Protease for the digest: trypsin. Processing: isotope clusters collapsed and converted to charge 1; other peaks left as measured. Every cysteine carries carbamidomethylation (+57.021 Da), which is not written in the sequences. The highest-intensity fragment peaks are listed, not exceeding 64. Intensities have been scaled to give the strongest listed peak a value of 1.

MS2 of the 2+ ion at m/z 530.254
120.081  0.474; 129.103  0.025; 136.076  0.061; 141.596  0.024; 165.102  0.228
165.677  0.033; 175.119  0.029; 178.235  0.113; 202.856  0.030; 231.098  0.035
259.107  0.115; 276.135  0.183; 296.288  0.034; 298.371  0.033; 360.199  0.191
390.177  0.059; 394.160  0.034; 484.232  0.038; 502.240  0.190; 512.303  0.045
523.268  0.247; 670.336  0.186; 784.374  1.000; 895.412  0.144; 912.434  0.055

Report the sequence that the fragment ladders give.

Precursor at m/z 530.254 and 2+, hence neutral mass 1058.493 Da.

Reading the y ions from the C-terminus, with water plus a proton (19.018) as the start:
y1 175.119: +156.101 = R
y3 360.199: +185.080 = perhaps A + N, or G + Q (order unknown)
y4 523.268: +163.069 = Y
y5 670.336: +147.068 = F
y6 784.374: +114.038 = N
y7 912.434: +128.060 = Q
End of the y ladder to MH+: 147.07 = F

For the b series, read from the N-terminus and start from a proton (1.007):
b2 276.135: +275.128 = perhaps F + Q, or K + M(+15.99) (order unknown)
b3 390.177: +114.042 = N

These singly charged ions give only part of the sequence: FQNFY<185.080>R.

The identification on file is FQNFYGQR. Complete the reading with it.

Gap 185.080 -> GQ (185.080)
The peptide's calculated mass is 1058.493 Da.

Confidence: 0.99
Identified fragments: 120.081 imm. F | 136.076 imm. Y | 175.119 y1 | 259.107 b2-NH3 | 276.135 b2 | 360.199 y3 | 390.177 b3 | 523.268 y4 | 670.336 y5 | 784.374 y6 | 895.412 y7-NH3 | 912.434 y7